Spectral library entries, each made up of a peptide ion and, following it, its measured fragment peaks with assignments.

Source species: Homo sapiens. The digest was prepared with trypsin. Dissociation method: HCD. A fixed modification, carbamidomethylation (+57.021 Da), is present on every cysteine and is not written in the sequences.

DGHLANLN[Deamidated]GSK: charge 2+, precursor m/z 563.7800
110.073/412 [immonium H], 115.484/31, 129.095/47, 129.103/372 [y_1-H2O], 130.087/73 [y_1-NH3], 136.077/396,
138.068/37, 147.114/335 [y_1], 154.136/30, 175.119/66, 187.146/444, 195.090/59 [internal GH],
200.140/36, 215.140/90, 223.157/40 [internal HL-CO], 223.642/38, 233.096/40, 234.145/49 [y_2],
241.638/38, 251.152/93 [internal HL], 255.020/36, 272.971/49, 282.121/76 [a_3], 284.010/60,
291.169/428 [y_3], 292.107/98 [b_3-H2O], 294.954/352, 308.974/891, 310.117/1000 [b_3], 313.026/116,
406.196/99 [y_4], 423.202/335 [b_4], 470.244/47, 477.756/464 [y_9²⁺], 494.237/91 [b_5], 519.271/53 [y_5],
554.261/68, 554.773/232 [precursor-H2O²⁺], 608.277/57 [b_6], 633.321/82 [y_6], 634.335/52, 655.836/60,
704.363/870 [y_7], 760.384/57, 763.873/64, 817.446/608 [y_8], 823.371/64, 836.408/66 [b_8],
899.461/84, 911.408/60
Certainty: very strong, 99%

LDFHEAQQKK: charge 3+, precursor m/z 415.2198
87.101/142, 101.071/109 [immonium Q], 102.056/141 [immonium E], 110.072/825 [immonium H], 120.081/253 [immonium F], 129.067/61,
129.103/916 [y_1-H2O], 130.087/285 [y_1-NH3], 147.113/384 [y_1], 166.062/84, 175.119/63, 183.113/159,
195.088/35, 199.181/102, 201.124/208 [a_2], 217.082/53, 226.156/90, 229.119/179 [b_2],
235.108/175, 239.115/162 [internal HE-CO], 239.151/58, 240.135/124, 257.141/62 [internal FH-CO], 267.110/87 [internal HE],
268.109/99, 275.209/134 [y_2], 285.135/250 [internal FH], 303.180/113, 338.180/47, 352.200/62,
382.149/103, 400.161/186 [internal DFH], 403.266/58 [y_3], 409.217/55 [precursor-H2O³⁺], 424.705/332, 426.223/108 [y_7-NH3²⁺],
434.736/711 [y_7²⁺], 458.223/120, 498.240/98, 508.271/496 [y_8²⁺], 509.260/92, 526.269/36,
529.208/107 [internal DFHE], 531.326/61 [y_4], 547.773/57, 548.275/84, 548.769/57, 552.327/140,
556.780/113 [y_9-H2O²⁺], 557.276/199 [y_9-NH3²⁺], 562.287/72, 565.786/1000 [y_9²⁺], 571.792/54, 595.274/54,
600.243/106, 602.366/203 [y_5], 679.313/109, 714.374/88 [y_6-NH3], 728.299/65, 731.406/332 [y_6],
778.377/87, 856.356/78, 857.372/41, 868.464/67 [y_7]
Certainty: very strong, 99%